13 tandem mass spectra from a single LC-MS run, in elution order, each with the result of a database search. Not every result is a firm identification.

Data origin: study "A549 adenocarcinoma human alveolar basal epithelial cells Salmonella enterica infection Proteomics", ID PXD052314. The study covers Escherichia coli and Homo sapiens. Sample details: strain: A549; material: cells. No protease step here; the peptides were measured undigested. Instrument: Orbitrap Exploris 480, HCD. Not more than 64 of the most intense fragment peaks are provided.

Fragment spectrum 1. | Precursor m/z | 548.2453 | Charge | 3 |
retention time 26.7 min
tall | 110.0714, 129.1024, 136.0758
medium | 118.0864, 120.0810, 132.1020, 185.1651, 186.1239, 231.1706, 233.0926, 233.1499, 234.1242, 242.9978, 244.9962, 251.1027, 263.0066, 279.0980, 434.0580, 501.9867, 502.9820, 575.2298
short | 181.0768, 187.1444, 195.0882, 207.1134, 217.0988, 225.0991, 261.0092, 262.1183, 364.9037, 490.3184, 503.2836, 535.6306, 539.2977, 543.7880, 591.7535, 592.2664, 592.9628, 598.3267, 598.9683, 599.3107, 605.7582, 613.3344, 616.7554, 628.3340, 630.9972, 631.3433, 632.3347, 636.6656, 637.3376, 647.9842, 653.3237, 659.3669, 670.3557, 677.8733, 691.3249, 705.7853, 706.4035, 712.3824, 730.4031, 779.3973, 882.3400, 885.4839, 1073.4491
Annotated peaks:
110.0714	imm(H)
120.0810	imm(F)
132.1020	y1
136.0758	imm(Y)
233.1499	y2
234.1242	a2
262.1183	b2
605.7582	b10 2+
705.7853	b12 2+
1073.4491	b9
Candidate: NFSHGTHEYHAETI - 0.70

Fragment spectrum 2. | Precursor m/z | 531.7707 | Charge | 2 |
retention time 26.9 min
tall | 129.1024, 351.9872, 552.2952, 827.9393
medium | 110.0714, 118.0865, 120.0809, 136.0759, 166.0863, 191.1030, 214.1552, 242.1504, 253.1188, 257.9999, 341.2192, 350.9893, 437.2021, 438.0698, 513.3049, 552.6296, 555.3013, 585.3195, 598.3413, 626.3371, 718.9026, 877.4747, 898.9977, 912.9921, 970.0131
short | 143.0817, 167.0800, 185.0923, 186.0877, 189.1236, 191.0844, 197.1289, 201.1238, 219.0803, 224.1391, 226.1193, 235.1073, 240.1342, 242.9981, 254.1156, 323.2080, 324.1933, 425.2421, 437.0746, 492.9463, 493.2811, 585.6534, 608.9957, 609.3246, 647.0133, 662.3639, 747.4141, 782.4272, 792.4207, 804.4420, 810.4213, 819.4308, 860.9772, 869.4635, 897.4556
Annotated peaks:
120.0809	imm(F)
166.0863	y1
235.1073	y2-H2O
253.1188	y2
437.2021	y4
555.3013	b5
598.3413	a6
626.3371	b6
782.4272	a8
810.4213	b8
869.4635	a9
897.4556	b9
Candidate: QRAAQAPSSF - 0.80

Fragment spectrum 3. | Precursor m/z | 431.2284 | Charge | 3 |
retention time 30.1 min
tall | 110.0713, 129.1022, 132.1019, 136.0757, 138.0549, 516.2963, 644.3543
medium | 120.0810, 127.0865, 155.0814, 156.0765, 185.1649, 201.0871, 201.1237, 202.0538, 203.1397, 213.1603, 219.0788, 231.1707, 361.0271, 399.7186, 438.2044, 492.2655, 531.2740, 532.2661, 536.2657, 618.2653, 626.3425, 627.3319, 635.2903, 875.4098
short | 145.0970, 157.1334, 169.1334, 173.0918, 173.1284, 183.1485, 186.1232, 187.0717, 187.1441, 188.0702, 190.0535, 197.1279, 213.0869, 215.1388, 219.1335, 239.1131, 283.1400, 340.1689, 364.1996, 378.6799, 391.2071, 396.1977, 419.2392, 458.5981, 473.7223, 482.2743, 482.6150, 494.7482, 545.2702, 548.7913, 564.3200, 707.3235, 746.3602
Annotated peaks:
132.1019	y1
187.0717	b2
203.1397	y2
438.2044	b7 2+
494.7482	b8 2+
536.2657	b9-H2O 2+
545.2702	b9 2+
618.2653	b5
746.3602	b6
875.4098	b7
Candidate: ADRM(ox)QKEITAL - 0.90

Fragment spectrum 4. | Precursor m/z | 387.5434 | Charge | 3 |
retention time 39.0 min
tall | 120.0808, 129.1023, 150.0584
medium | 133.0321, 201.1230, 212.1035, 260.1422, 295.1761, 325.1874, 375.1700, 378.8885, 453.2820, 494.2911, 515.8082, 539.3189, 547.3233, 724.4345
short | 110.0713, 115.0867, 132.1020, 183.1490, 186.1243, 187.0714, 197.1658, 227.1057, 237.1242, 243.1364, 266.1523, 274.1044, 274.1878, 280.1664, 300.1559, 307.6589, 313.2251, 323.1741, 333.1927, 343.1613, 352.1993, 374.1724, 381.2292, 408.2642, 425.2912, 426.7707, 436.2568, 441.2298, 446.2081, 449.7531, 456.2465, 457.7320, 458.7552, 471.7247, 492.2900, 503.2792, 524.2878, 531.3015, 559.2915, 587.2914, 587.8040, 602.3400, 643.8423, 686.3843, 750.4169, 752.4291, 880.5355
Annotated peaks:
150.0584	y1
260.1422	b2
375.1700	b3
441.2298	b8-NH3 2+
446.2081	b4
559.2915	b5
602.3400	y5
Candidate: MKDAIKPNLM - 0.95

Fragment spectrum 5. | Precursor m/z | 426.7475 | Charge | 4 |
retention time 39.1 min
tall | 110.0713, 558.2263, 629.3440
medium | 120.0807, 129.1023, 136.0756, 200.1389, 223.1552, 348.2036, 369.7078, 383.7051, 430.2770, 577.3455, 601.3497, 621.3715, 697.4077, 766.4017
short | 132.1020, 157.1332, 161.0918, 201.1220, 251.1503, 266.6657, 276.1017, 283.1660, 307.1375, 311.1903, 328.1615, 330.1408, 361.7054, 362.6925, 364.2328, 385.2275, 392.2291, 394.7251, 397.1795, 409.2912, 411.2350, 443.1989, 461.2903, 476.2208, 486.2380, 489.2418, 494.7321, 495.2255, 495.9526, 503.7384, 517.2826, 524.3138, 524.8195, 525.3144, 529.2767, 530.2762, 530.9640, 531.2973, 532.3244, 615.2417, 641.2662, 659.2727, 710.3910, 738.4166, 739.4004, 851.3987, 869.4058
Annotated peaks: none
Candidate: no reliable match

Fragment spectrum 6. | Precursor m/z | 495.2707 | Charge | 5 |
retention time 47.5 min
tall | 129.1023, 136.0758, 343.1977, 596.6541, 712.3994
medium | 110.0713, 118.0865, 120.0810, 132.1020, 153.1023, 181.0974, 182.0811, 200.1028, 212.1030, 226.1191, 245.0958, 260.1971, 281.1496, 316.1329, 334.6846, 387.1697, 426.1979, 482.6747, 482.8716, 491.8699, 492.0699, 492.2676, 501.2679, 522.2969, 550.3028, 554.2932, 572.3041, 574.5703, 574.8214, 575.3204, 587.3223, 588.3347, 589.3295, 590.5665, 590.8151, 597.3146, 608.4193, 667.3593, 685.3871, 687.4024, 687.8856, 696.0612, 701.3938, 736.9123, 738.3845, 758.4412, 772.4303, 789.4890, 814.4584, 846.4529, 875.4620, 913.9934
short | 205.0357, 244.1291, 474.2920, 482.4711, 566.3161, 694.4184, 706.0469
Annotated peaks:
110.0713	imm(H)
120.0810	imm(F)
132.1020	y1
136.0758	imm(Y)
181.0974	b2-CH4SO
245.0958	b2
260.1971	y2
316.1329	b3
334.6846	y6-NH3 2+
343.1977	y6 2+
387.1697	b4
426.1979	internal PNVD
474.2920	y4
482.4711	precursor-CH4SO 5+
482.6747	precursor-CH4SO 5+ 13C
482.8716	precursor-CH4SO 5+ 13C2
491.8699	precursor-NH3 5+
492.0699	precursor-NH3 5+ 13C
492.2676	precursor-NH3 5+ 13C2
554.2932	internal PNVDK
588.3347	y5
596.6541	b15 3+
685.3871	y6
696.0612	y17 3+
738.3845	b19 3+
Candidate: PM(ox)AAPKVRFMTKIYHPNVDKL - 0.90

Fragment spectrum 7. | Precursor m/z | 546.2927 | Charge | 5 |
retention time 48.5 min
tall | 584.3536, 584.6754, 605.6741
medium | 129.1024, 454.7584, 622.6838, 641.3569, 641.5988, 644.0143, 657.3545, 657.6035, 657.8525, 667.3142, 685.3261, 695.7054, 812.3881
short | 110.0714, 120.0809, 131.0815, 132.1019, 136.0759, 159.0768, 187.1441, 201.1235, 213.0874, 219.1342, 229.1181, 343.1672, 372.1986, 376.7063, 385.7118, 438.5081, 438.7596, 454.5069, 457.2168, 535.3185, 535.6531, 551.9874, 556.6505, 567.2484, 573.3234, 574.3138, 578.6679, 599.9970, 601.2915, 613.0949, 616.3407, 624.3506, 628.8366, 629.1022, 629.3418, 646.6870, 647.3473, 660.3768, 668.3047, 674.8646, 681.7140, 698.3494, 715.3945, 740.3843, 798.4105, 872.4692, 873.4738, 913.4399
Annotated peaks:
120.0809	imm(F)
343.1672	b6 2+
372.1986	b3
567.2484	b5-NH3
573.3234	y14 3+
605.6741	y15 3+
644.0143	y16 3+
667.3142	b6-H2O
668.3047	b6-NH3
681.7140	y17 3+
685.3261	b6
715.3945	y18 3+
798.4105	b7
913.4399	b8
Candidate: TNRPDTLDPALM(ox)RPGRLDRKIEF - 0.90

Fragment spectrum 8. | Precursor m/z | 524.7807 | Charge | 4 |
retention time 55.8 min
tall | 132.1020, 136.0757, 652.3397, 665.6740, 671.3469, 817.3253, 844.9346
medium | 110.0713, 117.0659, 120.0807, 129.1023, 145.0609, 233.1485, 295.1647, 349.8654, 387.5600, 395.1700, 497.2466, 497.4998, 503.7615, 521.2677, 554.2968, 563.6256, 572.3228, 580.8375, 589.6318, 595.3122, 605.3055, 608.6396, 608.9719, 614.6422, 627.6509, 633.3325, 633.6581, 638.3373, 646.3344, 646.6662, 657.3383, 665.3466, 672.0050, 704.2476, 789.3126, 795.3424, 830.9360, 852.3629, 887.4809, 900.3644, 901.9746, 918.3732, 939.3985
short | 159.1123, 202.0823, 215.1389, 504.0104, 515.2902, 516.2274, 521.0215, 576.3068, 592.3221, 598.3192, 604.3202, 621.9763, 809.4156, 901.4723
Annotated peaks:
120.0807	imm(F)
132.1020	y1
136.0757	imm(Y)
295.1647	y2
563.6256	b16 3+
605.3055	b5
809.4156	b15 2+
844.9346	b16 2+
901.4723	b17 2+
901.9746	b17 2+ 13C
Candidate: ARYVDQGGNKRPGAFAIYL - 0.90

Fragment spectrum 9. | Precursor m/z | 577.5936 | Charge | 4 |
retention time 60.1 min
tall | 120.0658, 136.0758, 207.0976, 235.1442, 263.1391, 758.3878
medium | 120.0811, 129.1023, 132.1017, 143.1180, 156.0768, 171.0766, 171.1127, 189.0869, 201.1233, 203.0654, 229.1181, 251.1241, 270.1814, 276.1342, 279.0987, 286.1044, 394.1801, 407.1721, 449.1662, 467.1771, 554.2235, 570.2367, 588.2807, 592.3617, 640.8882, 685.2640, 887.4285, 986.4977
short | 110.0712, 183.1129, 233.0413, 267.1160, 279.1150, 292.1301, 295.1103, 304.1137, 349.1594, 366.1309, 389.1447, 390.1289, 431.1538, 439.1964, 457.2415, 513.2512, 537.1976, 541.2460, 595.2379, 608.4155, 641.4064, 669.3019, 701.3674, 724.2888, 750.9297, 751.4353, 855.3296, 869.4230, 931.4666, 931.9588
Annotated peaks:
136.0758	imm(Y)
171.1127	y2-H2O
592.3617	y12 2+
640.8882	y13 2+
750.9297	y15 2+
751.4353	y15 2+ 13C
Candidate: AQPKGVLLYGPPGTGKTLLARAV - 0.40

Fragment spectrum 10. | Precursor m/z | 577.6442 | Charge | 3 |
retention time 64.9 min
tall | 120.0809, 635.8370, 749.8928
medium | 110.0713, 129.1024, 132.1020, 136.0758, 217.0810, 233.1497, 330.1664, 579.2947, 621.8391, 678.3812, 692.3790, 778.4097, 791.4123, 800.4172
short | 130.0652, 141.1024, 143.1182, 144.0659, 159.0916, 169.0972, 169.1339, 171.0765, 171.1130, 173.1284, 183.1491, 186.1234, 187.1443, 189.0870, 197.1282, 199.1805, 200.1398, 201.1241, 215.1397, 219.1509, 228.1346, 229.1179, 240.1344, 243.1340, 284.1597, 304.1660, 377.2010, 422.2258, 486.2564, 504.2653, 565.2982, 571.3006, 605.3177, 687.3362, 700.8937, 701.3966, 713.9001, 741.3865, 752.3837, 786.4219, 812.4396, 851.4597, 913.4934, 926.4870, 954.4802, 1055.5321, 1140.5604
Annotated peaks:
132.1020	y1
159.0916	imm(W)
173.1284	a2
189.0870	internal TD-CO
201.1241	b2
215.1397	y2-H2O
217.0810	internal TD
229.1179	internal ID
233.1497	y2
330.1664	y3-H2O
422.2258	b7 2+
486.2564	b8 2+
571.3006	y9-H2O 2+
579.2947	b9 2+
635.8370	b10 2+
687.3362	b6
692.3790	b11 2+
741.3865	b12-NH3 2+
749.8928	b12 2+
791.4123	b13-H2O 2+
800.4172	b13 2+
954.4802	b8-NH3
1140.5604	b9-NH3
Candidate: SLRNTDRQWLIDTL - 0.99

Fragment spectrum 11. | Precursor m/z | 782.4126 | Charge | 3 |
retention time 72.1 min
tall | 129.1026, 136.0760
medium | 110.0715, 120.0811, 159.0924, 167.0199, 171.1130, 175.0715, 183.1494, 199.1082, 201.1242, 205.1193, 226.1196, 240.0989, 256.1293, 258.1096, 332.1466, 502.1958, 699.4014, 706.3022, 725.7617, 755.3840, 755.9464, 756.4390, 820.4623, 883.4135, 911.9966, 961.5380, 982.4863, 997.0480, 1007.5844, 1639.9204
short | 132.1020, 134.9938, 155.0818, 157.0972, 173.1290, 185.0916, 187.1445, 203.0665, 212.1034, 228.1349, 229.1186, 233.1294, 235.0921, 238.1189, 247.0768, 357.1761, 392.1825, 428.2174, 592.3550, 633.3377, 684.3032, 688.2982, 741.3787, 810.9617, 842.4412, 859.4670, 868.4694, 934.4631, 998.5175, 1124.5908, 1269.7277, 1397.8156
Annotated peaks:
136.0760	imm(Y)
205.1193	y2
238.1189	internal PGT-H2O
256.1293	internal PGT
502.1958	internal PGTMD
592.3550	b11 2+
633.3377	b6
688.2982	y7-H2O
699.4014	b13 2+
706.3022	y7
755.9464	b14 2+
820.4623	b15 2+
868.4694	b8-H2O
1397.8156	b13
1639.9204	b15
Candidate: AGNKYVPRAILVDLEPGTMDSV - 0.90

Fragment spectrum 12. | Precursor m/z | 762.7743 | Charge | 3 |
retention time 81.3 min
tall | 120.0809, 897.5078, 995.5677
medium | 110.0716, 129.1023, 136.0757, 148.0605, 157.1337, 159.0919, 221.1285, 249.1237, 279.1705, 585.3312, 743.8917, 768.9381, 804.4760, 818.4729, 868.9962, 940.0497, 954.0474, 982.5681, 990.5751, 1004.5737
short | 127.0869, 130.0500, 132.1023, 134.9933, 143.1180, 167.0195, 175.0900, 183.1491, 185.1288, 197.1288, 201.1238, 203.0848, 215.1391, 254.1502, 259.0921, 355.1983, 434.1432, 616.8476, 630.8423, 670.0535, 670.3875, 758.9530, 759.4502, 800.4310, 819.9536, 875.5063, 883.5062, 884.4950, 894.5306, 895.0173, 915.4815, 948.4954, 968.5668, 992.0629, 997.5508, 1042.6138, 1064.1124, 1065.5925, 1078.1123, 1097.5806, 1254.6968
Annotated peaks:
120.0809	imm(F)
132.1023	y1
157.1337	internal AL-CO
175.0900	a2
185.1288	internal AL
197.1288	internal VP
201.1238	internal TV
203.0848	b2
215.1391	internal IT
221.1285	internal TF-CO
249.1237	internal TF
279.1705	y2
768.9381	b15 2+
818.4729	b16 2+
868.9962	b17 2+
897.5078	b18 2+
954.0474	b19 2+
995.5677	b20-H2O 2+
1004.5737	b20 2+
1042.6138	y20 2+
1078.1123	b21 2+
1254.6968	b12-NH3
Candidate: AMATVTALRRTVPPAVTGITFL - 0.90

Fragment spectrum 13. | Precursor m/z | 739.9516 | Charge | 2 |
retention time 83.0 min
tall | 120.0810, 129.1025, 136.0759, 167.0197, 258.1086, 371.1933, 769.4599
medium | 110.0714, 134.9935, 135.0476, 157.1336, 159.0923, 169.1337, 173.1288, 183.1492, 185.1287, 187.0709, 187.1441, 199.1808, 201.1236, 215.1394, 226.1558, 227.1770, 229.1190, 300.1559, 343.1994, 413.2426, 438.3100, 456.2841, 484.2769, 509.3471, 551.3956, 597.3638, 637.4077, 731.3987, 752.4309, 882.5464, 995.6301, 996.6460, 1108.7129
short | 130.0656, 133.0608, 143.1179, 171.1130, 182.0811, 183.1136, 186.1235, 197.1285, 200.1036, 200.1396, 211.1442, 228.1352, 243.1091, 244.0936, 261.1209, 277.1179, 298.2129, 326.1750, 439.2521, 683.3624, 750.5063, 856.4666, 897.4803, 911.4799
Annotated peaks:
133.0608	y1
187.0709	b2
243.1091	y2-H2O
244.0936	y2-NH3
258.1086	b3
261.1209	y2
298.2129	internal ALL
300.1559	internal DAL
343.1994	a4
371.1933	b4
413.2426	internal DALL
438.3100	internal IPKV
456.2841	a5
484.2769	b5
509.3471	internal PKVLA
597.3638	b6
637.4077	internal PKVLAQ
752.4309	y7-NH3
769.4599	y7
882.5464	y8
995.6301	y9
1108.7129	y10
Candidate: ADALLIIPKVLAQN - 0.99